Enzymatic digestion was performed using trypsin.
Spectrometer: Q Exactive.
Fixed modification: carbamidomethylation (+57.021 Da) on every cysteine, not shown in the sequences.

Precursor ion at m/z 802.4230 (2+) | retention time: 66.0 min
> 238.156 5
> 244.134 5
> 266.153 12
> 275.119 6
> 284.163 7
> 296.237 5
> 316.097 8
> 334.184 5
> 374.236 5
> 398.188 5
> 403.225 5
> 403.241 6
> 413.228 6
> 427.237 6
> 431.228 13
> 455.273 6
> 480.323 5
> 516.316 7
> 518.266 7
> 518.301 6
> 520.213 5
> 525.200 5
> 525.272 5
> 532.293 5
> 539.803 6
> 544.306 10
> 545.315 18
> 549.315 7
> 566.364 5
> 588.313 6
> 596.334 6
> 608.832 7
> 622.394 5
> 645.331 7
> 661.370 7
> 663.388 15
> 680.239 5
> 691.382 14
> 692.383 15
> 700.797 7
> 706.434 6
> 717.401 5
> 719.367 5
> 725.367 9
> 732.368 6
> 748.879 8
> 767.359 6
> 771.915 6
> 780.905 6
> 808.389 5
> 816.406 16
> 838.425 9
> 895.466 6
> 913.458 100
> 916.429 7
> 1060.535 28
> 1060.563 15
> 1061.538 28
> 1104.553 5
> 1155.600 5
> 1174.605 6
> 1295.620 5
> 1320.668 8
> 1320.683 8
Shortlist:
  PSVFIFPPSDEQLK [0.90]
Calculated mass: 1602.8294 Da; Precursor error: +1.3 ppm; Share of listed intensity explained: 46%; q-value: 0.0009; Observed mass: 1602.831 Da; Order not fixed by the main ion series: P1-V3, S9-K14
Interpreted peaks:
y6: 719.37
y7: 816.41
y8: 913.46
y9: 1060.54
y11: 1320.68
b3: 284.16
b4: 431.23
b5: 544.31
b6: 691.38
y8-H2O: 895.47
y10-H2O: 1155.60
b3-H2O: 266.15
a5: 516.32
a6: 663.39
y9 isotope: 1061.54